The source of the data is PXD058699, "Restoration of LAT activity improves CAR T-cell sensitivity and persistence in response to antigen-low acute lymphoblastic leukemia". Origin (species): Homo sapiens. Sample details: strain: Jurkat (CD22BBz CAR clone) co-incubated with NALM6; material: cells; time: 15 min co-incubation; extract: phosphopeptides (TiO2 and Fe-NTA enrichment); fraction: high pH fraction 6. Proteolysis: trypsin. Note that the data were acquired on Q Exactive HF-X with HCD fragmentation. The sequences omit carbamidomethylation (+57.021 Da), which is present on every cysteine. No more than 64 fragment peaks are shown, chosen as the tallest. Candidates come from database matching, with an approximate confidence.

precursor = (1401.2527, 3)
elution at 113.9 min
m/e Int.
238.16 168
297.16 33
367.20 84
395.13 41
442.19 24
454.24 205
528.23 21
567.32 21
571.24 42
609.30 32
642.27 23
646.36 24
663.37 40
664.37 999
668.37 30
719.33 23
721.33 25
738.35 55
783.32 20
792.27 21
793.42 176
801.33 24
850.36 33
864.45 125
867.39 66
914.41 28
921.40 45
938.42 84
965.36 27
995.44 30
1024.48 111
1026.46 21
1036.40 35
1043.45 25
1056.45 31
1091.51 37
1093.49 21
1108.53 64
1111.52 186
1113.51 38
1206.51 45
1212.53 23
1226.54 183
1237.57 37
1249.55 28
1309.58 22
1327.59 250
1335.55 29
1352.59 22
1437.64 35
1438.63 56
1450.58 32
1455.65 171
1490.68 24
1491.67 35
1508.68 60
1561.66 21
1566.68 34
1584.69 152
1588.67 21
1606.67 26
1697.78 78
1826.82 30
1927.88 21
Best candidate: NLS[Phospho]PSQEEAGLEDGVSGEIS[Phospho]DTELEQTDSCAEPLSEGR[Label:13C(6)]
Match confidence: 55%
Not ruled out: NLS[Phospho]PSQEEAGLEDGVS[Phospho]GEISDTELEQTDSCAEPLSEGR[Label:13C(6)] - 40%
Too few site-determining ions to place the modification firmly.
Protein's organism: Homo sapiens | Precursor neutral mass: 4200.736 Da
Fragment annotation for the leading candidate: y2 238.16, b3-98 297.16, y3 367.20, b3 395.13, int PSQE 442.19, y4 454.24, y5 567.32, int PSQEE 571.24, b6-98 609.30, int PSQEEA 642.27, y6-18 646.36, y6 664.37, y13-18^2+ 719.33, b7-98 738.35, y7 793.42, y8 864.45, b8-98 867.39, b9-98 938.42, b8 965.36, b10-98 995.44, y9 1024.48, b9 1036.40, y19-98^2+ 1056.45, b11-98 1108.53, y10 1111.52, b11 1206.51, y11 1226.54, b12-98 1237.57, y23-98^2+ 1249.55, y12-18 1309.58, y12 1327.59, b12 1335.55, y13-18 1437.64, y13-17 1438.63, b13 1450.58, y13 1455.65, b15-98 1508.68, y14-18 1566.68, y14 1584.69, b15-18 1588.67, b15 1606.67, y15 1697.78, y16 1826.82, y17 1927.88